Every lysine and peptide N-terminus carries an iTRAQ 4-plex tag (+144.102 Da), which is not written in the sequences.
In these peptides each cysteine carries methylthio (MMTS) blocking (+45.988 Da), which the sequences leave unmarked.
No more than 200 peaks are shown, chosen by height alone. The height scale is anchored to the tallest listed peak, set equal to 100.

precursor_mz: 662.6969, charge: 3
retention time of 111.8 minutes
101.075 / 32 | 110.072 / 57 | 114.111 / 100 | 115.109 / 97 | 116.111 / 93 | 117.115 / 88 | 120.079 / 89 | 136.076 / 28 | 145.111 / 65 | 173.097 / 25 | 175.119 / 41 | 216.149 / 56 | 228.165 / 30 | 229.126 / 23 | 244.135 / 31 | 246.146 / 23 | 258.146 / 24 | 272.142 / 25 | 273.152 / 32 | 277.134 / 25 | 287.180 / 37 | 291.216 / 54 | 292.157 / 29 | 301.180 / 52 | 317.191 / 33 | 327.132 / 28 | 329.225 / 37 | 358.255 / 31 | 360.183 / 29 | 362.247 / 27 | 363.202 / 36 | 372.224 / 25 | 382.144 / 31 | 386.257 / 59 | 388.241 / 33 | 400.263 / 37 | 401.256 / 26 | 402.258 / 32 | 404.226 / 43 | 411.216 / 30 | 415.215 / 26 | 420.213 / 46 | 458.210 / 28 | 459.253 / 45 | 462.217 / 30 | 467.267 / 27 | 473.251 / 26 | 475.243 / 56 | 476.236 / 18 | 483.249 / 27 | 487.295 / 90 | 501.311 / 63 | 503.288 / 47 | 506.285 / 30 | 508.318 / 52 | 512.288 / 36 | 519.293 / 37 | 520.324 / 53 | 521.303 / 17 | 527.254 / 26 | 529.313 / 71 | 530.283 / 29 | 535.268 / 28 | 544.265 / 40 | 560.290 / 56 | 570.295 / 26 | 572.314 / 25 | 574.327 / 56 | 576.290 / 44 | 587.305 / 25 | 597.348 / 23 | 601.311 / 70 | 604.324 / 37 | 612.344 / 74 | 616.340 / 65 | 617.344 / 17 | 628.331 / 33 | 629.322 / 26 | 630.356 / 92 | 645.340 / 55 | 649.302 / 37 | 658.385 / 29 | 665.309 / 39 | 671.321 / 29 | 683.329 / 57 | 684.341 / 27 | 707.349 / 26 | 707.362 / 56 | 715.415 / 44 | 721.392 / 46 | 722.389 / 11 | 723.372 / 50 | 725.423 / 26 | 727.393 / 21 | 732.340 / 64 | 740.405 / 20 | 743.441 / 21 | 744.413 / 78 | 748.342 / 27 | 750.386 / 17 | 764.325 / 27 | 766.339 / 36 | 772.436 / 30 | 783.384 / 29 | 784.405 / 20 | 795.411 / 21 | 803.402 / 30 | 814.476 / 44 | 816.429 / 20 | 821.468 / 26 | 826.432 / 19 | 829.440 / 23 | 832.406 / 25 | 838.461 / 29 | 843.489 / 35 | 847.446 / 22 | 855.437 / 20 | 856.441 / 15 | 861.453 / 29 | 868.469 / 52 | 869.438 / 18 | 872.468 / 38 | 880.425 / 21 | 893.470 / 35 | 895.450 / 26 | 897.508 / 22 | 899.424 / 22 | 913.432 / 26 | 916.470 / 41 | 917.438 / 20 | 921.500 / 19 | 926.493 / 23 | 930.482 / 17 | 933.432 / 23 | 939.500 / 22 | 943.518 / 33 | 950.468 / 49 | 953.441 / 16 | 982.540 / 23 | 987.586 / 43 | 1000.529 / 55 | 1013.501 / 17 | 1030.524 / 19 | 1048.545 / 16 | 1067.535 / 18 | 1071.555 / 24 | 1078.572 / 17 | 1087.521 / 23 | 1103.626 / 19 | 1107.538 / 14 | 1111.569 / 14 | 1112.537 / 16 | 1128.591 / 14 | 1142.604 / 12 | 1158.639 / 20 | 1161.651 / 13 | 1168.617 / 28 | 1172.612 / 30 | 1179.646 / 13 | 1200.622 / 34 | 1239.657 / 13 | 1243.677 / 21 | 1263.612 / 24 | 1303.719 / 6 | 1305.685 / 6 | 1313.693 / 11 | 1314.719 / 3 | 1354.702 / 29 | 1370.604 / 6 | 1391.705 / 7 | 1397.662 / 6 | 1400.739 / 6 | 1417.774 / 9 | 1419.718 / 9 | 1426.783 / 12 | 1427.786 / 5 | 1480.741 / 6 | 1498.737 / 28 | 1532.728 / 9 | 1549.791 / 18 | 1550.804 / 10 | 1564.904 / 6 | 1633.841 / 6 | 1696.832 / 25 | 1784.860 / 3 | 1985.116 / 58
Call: AIAETLATAGAQVAVHYR
Confidence: 0.99
Precursor error: -6.4 ppm
Matched intensity: 29%
Bond coverage: 15 of 17
Protein: SDR family NAD(P)-dependent oxidoreductase (DN052_14700, A0A2W1KBA0)
Taxon: Acidithiobacillus ferrooxidans
Neutral mass: 1985.069 Da
Peak identities: [(110.072, "imm(H)"), (114.111, "reporter ion"), (115.109, "reporter ion"), (116.111, "reporter ion"), (117.115, "reporter ion"), (136.076, "imm(Y)"), (145.111, "intact tag"), (175.119, "y1"), (216.149, "b1"), (329.225, "b2"), (400.263, "b3"), (415.215, "int. IAET"), (458.210, "y3-NH3"), (475.243, "y3"), (501.311, "a4"), (529.313, "b4"), (612.344, "b5-H2O"), (628.331, "y5-NH3"), (630.356, "b5"), (645.340, "y5"), (725.423, "b6-H2O"), (727.393, "y6-NH3"), (743.441, "b6"), (744.413, "y6"), (814.476, "b7"), (816.429, "b16-NH3^2"), (829.440, "y16^2"), (855.437, "y7-NH3"), (856.441, "y7-NH3 13C"), (872.468, "y7"), (897.508, "b8-H2O"), (926.493, "y8-NH3"), (943.518, "y8"), (1000.529, "y9"), (1071.555, "y10"), (1172.612, "y11")]

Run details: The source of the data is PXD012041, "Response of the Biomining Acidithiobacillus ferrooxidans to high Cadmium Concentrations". Organism of origin: Acidithiobacillus ferrooxidans ATCC 53993. Cells washed, sonicated; proteins precipitated, reduced (TCEP), alkylated (MMTS), trypsin-digested, iTRAQ 4-plex labelled (114 control, 115 adapted 100 mM CdSO4, 116 75 mM CdSO4 shock), pooled; nanoLC C18 250 min gradient, TripleTOF 5600 IDA. Proteins were subjected to digestion with trypsin. For these measurements the instrument was TripleTOF 5600.